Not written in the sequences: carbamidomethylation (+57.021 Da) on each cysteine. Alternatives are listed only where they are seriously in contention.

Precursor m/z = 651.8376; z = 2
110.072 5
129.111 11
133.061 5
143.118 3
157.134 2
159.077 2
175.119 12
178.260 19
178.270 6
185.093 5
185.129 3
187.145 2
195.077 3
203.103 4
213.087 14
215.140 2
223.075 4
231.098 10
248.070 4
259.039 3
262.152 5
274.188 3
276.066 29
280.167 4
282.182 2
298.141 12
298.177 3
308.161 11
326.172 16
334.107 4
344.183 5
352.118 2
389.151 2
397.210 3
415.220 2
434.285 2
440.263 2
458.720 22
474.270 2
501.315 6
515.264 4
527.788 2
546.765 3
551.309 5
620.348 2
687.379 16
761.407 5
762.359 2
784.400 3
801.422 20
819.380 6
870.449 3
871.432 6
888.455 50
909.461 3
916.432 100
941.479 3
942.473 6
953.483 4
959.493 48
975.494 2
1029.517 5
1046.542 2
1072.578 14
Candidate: ETIASNGENLVR
Estimated probability: 99%
Theoretical neutral mass: 1301.6575 Da; Precursor error: +2.4 ppm; Bond coverage: 8 of 11; From protein: Poly(3-hydroxyalkanoate) polymerase subunit PhaC (phaC, Q52728); Position in protein: 220-231
Labelled peaks:
110.072 5 ?
129.111 11 ?
133.061 5 ?
143.118 3 ?
157.134 2 IA-CO internal
159.077 2 AS internal
175.119 12 y1
178.260 19 ?
178.270 6 ?
185.093 5 ?
185.129 3 IA internal
187.145 2 TI-CO internal
195.077 3 ?
203.103 4 a2
213.087 14 b2-H2O
215.140 2 TI internal
223.075 4 ?
231.098 10 b2
248.070 4 ?
259.039 3 ?
262.152 5 ?
274.188 3 y2
276.066 29 ?
280.167 4 ?
282.182 2 ?
298.141 12 ?
298.177 3 ?
308.161 11 ?
326.172 16 b3-H2O
334.107 4 ?
344.183 5 b3
352.118 2 ?
389.151 2 ?
397.210 3 b4-H2O
415.220 2 b4
434.285 2 ?
440.263 2 ?
458.720 22 ?
474.270 2 ?
501.315 6 y4
515.264 4 ?
527.788 2 y10-H2O^2
546.765 3 ?
551.309 5 ?
620.348 2 ?
687.379 16 y6
761.407 5 ?
762.359 2 ?
784.400 3 y7-NH3
801.422 20 y7
819.380 6 ?
870.449 3 y8-H2O
871.432 6 y8-NH3
888.455 50 y8
909.461 3 ?
916.432 100 ?
941.479 3 y9-H2O
942.473 6 y9-NH3
953.483 4 ?
959.493 48 y9
975.494 2 ?
1029.517 5 ?
1046.542 2 ?
1072.578 14 y10
Likely co-fragmented peptide: DCIPGCQGIER/2 at m/z 652.79, with 276.066 b2, 389.151 b3, 474.270 y4, 762.359 y6, 819.380 y7, 916.432 y8, 1029.517 y9

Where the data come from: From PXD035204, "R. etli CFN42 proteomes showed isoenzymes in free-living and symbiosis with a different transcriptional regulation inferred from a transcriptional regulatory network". The sample is from Rhizobium etli CFN 42. Recorded for this sample: strain: CFN42; material: free-living cells; setting: free-living culture; time: 6 h growth; medium: minimal medium with ammonium chloride and succinate. Proteins were proteolysed with trypsin. Acquisition: HCD on LTQ.